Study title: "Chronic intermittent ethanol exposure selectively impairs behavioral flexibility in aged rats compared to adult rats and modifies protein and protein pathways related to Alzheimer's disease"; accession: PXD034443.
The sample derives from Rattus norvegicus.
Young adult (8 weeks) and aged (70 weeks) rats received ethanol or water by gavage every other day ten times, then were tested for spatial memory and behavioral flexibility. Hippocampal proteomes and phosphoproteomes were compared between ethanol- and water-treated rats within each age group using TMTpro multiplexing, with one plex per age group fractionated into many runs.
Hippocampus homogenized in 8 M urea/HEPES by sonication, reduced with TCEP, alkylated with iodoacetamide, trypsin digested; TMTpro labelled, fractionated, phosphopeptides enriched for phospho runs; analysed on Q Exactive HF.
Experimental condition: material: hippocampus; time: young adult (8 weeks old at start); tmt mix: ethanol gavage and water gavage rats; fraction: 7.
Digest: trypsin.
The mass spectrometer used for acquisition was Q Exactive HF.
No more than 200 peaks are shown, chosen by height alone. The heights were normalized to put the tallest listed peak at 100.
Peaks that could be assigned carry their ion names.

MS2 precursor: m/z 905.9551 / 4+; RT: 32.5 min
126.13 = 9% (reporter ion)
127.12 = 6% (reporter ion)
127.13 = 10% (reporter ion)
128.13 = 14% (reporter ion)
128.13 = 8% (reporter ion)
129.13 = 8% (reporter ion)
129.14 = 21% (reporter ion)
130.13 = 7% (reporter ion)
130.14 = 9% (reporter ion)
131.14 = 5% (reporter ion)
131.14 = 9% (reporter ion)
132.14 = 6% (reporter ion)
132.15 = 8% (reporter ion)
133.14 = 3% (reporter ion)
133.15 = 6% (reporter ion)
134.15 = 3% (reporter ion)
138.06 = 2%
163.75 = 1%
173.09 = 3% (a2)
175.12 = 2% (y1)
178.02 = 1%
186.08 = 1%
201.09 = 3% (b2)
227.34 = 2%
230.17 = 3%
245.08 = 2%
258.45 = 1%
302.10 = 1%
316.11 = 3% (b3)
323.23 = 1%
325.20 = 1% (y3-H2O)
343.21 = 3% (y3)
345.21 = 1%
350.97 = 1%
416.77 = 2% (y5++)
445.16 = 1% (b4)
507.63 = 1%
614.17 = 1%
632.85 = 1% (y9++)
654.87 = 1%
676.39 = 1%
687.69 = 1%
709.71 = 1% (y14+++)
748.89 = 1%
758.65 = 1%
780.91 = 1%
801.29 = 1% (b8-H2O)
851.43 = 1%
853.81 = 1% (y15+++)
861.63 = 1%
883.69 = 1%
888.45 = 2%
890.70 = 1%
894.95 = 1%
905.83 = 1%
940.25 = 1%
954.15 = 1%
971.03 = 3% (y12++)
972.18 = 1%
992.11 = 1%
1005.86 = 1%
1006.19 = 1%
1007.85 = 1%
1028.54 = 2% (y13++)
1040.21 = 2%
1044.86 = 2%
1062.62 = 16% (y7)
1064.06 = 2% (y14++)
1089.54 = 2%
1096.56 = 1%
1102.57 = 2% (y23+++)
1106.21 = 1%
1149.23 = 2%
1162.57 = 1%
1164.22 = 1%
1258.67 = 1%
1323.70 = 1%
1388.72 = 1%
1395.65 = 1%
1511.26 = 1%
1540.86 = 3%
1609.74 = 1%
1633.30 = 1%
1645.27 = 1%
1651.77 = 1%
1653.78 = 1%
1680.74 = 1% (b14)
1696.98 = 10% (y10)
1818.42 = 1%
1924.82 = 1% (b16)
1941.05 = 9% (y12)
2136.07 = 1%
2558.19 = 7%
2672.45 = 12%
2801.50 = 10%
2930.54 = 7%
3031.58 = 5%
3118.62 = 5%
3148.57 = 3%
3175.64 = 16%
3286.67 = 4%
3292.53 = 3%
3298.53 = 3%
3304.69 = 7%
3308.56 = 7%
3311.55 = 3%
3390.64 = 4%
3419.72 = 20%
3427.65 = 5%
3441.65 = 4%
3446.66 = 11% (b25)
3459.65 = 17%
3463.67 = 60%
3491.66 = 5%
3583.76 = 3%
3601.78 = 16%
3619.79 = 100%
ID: AEDEGSTEEGGK[+304.2071]ADEDK[+304.2071]SDTEGK[+304.2071]PAR
Match confidence: strong, 90%
Mods: a TMTpro tag on K12, a TMTpro tag on K17 and a TMTpro tag on K23 | Mass error: +0.2 ppm | Share of listed intensity explained: 34% | Cleavages seen: 13 of 25 | Taxon: Rattus norvegicus | Measured neutral mass: 3619.791 Da